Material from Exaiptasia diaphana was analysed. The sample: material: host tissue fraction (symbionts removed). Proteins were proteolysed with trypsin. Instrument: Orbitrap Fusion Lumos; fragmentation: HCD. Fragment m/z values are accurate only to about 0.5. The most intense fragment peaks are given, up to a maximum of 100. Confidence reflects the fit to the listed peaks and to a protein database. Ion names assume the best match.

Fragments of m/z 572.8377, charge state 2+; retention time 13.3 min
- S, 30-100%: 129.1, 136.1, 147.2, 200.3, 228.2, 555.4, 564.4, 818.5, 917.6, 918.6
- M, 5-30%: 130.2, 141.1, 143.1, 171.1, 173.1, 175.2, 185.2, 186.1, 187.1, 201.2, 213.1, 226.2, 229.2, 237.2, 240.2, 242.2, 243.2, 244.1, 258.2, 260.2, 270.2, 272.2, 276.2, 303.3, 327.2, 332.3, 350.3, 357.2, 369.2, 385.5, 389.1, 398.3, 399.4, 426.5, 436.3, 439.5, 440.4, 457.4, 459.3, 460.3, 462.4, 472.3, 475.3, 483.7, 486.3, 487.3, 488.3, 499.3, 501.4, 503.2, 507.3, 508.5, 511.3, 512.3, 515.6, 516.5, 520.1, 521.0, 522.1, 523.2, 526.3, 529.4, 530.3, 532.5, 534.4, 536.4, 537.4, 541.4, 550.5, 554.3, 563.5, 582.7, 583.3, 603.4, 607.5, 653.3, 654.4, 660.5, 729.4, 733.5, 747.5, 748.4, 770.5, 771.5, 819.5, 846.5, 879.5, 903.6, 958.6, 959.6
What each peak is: [(200.3, "a2"), (917.6, "y10"), (129.1, "b1"), (228.2, "b2"), (918.6, "y10 M+1"), (818.5, "y9"), (147.2, "y1"), (747.5, "y8"), (327.2, "b3"), (819.5, "y9 M+1"), (258.2, "y2-NH3"), (660.5, "y7"), (457.4, "a5"), (516.5, "y5"), (499.3, "y5-NH3"), (748.4, "y8 M+1"), (332.3, "y3"), (398.3, "b4"), (603.4, "y6")]
Leading candidate: (cam)-AVVASGSALGKK, probability 50%